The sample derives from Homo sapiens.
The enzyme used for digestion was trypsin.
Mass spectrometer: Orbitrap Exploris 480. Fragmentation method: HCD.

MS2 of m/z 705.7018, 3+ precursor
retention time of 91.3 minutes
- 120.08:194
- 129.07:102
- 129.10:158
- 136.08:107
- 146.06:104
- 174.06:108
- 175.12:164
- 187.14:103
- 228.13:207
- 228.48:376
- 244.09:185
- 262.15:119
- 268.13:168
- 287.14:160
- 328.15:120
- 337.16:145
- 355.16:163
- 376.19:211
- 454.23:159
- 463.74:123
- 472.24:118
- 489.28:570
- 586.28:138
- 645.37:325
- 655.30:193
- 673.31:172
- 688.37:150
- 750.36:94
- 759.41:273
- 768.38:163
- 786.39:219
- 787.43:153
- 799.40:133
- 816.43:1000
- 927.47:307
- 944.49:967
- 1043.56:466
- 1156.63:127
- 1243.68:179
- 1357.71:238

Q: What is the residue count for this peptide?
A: A total of 20 residues.

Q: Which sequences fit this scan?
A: (ac)-MLPSTSVNSLVQGNGVLNSR (99%)

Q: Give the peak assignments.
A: 146.06 (a1+) | 174.06 (b1+) | 175.12 (y1+) | 228.13 (internal VQ) | 262.15 (y2+) | 287.14 (b2+) | 376.19 (y3+) | 463.74 (y9-H2O++) | 472.24 (internal PSTSV) | 489.28 (y4+) | 586.28 (internal PSTSVN) | 645.37 (y6+) | 759.41 (y7+) | 799.40 (y8-NH3+) | 816.43 (y8+) | 927.47 (y9-NH3+) | 944.49 (y9+) | 1043.56 (y10+) | 1243.68 (y12+) | 1357.71 (y13+)